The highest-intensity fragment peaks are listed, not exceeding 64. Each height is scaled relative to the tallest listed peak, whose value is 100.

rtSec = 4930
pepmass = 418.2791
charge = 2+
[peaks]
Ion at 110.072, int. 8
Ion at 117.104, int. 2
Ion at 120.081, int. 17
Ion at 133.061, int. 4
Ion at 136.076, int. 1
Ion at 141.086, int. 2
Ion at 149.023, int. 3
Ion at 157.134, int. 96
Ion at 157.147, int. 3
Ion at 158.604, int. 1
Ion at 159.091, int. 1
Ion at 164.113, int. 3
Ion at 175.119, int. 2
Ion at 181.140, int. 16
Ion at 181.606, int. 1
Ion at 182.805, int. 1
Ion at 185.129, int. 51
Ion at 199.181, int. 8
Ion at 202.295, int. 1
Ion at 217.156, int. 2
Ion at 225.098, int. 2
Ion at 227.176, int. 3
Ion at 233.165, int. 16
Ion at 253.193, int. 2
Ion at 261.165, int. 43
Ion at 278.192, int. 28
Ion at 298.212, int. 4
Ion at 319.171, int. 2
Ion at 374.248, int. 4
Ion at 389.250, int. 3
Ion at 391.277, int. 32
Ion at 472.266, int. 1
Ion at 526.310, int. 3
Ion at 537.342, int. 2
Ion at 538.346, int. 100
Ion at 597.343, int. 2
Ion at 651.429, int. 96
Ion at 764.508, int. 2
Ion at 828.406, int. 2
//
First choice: ALLFIPR(+6) [secure]
Elemental formula: C35[13C]6H68N10O8 | Calculated mass: 834.5423 Da | Mass error: +1.6 ppm | Share of listed intensity explained: 88% | Neutral mass: 834.544 Da | Order not fixed by the main ion series: none
Peak annotations: y4 = 538.346, y5 = 651.429, a2 = 157.134, b2 = 185.129, y2-NH3 = 261.165, y3 = 391.277, y2 = 278.192, immonium F = 120.081, y1 = 181.140, internal-LL-CO = 199.181, b3 = 298.212, y3-NH3 = 374.248, internal-LL = 227.176, y1-NH3 = 164.113, y6 = 764.508

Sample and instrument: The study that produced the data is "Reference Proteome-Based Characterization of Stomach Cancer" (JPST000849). Taxon: Homo sapiens. The sample: strain: SNU-1; material: cells; health: stomach cancer; fraction: fraction 7. Proteins were cut into peptides with trypsin. Run on Q Exactive, fragmented with HCD.